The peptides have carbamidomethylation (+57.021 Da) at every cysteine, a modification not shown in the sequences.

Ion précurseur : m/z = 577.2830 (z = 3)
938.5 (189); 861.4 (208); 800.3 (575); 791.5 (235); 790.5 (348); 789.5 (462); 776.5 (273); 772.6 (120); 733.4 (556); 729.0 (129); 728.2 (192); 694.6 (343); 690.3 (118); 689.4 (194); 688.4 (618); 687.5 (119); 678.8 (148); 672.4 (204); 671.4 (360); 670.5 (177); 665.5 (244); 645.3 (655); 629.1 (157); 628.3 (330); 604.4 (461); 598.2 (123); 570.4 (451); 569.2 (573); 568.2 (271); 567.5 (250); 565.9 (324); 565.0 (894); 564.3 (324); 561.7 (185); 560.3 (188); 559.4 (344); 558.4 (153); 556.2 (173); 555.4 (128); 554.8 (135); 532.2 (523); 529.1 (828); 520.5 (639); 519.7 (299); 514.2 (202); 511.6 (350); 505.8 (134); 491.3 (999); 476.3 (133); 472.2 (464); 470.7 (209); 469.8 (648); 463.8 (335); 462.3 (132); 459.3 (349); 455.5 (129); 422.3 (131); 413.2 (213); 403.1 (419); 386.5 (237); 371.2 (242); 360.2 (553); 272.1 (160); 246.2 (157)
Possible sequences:
  TERREVGITVGGT[Phospho]M[Oxidation]K - 80%
  TERREVGIT[Phospho]VGGTM[Oxidation]K - 5%
Annotated peaks (best match):
491.3 y5-H3PO4
688.4 y6
532.2 y4
789.5 y7
628.3 b12++
386.5 b6++ or y7-H2O++
514.2 y4-H2O
689.4 y6 13C

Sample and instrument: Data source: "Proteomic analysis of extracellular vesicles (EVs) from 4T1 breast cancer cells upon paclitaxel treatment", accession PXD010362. The sample under study is from Mus musculus. The sample: strain: 4T1; material: extracellular vesicles; treatment: vehicle (cremophor); time: 72 h; medium: EV-depleted medium with 5% FBS. These spectra were measured on LTQ Orbitrap Elite. Fragment m/z values are accurate only to about 0.5.